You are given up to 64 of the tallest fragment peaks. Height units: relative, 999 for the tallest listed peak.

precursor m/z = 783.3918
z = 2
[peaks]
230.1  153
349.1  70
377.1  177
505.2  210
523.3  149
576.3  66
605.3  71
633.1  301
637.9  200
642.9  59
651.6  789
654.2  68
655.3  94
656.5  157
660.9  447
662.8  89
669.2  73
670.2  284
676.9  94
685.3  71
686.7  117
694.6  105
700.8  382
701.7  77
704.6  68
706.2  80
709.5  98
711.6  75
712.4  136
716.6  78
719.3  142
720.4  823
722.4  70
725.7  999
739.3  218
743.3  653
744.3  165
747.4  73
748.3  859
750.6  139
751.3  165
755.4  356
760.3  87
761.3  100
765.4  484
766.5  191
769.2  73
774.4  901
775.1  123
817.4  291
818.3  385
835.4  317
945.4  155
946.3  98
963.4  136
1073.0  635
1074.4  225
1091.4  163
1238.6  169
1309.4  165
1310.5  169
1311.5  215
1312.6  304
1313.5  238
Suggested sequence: (+229.16)-FQQDS(+79.97)QK(+229.16)F
Assignment confidence: confident, 99%
Also possible: none
Intensity explained: 36%
From protein: Arf-GAP with coiled-coil, ANK repeat and PH domain-containing protein 2 (ACAP2, Q15057)
Organism: Homo sapiens
Order not fixed by the main ion series: S5-Q6
Identified fragments:
ion	m/z
a1	349.1
b1	377.1
b2	505.2
y2	523.3
a3	605.3
b3	633.1
b7++	700.8
y4-H3PO4	720.4
b4	748.3
precursor-H2O++	774.4
b5-H3PO4	817.4
y4	818.3
y5-H3PO4	835.4
b6-H3PO4	945.4
b6-H3PO4 M+1	946.3
y6-H3PO4	963.4
y7-H3PO4	1091.4

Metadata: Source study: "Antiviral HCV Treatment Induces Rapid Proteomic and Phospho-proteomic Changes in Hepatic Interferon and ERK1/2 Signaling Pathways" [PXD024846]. Sample organism: Homo sapiens. The sample: material: liver biopsy; clinical group: chronic hepatitis C virus infection; treatment: before and after direct-acting antiviral therapy mixed in TMT plex. Tandem mass spectra were obtained on Orbitrap Fusion. Fragment tolerance: 0.5 m/z.